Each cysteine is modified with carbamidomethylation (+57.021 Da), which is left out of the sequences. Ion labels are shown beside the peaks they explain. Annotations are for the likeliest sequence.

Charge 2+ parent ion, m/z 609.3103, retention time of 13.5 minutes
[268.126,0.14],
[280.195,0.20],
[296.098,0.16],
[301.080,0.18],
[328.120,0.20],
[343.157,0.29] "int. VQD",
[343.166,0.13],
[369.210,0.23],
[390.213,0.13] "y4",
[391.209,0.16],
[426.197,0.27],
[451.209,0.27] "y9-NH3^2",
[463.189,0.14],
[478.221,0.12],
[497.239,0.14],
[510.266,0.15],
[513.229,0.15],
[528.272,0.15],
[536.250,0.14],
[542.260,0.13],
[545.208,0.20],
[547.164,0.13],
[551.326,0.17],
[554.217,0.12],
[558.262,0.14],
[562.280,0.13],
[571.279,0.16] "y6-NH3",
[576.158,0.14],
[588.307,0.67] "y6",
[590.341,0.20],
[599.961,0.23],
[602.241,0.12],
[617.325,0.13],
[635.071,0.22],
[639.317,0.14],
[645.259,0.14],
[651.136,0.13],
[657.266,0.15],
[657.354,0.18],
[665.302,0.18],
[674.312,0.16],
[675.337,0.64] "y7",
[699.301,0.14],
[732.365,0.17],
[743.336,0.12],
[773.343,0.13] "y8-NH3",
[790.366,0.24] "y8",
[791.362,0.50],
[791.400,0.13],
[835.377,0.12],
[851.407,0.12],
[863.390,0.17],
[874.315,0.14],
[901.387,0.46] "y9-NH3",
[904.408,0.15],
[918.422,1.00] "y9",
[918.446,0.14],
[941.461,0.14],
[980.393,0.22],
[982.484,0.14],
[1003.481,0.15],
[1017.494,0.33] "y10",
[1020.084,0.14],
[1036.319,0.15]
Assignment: VTVQDSPTSGAR - near certain
Chemical formula: C49H84N16O20
Calculated mass: 1216.6048 Da
Mass error: +1.0 ppm
Cleavages seen: 6 of 11
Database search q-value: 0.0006

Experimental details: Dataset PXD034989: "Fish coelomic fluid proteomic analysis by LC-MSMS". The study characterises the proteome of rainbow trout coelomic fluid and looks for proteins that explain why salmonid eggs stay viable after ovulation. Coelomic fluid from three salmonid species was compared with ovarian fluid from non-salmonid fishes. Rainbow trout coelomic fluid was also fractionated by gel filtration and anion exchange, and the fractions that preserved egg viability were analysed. The digesting enzyme was trypsin. Spectra were acquired on timsTOF Pro.